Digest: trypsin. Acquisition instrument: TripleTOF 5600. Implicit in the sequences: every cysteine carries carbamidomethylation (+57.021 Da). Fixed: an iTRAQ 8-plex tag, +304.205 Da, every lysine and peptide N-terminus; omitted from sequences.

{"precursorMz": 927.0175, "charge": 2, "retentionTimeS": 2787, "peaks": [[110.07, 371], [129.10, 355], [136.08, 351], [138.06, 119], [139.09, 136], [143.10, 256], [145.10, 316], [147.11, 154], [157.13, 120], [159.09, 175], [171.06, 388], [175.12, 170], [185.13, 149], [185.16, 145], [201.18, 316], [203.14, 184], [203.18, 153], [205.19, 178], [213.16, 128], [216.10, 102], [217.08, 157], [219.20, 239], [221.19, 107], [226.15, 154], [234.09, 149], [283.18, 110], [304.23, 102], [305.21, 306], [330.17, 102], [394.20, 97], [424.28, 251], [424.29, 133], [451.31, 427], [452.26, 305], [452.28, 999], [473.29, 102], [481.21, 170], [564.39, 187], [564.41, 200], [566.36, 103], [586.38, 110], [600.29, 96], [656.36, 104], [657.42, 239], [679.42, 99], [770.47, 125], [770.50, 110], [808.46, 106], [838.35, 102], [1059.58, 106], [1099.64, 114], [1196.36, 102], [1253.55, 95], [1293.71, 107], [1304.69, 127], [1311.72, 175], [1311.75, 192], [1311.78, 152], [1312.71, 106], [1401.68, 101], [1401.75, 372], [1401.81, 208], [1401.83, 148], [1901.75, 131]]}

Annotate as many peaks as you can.
451.31 (y1); 564.39 (y2); 679.42 (y3); 808.46 (y4); 1304.69 (y8); 1401.75 (y9); 452.28 (b1); 424.28 (a1); 136.08 (Y immonium); 305.21 (whole tag)

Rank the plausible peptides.
FPYGYIEDLK
ID confidence: 0.99

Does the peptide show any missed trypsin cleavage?
No site was missed.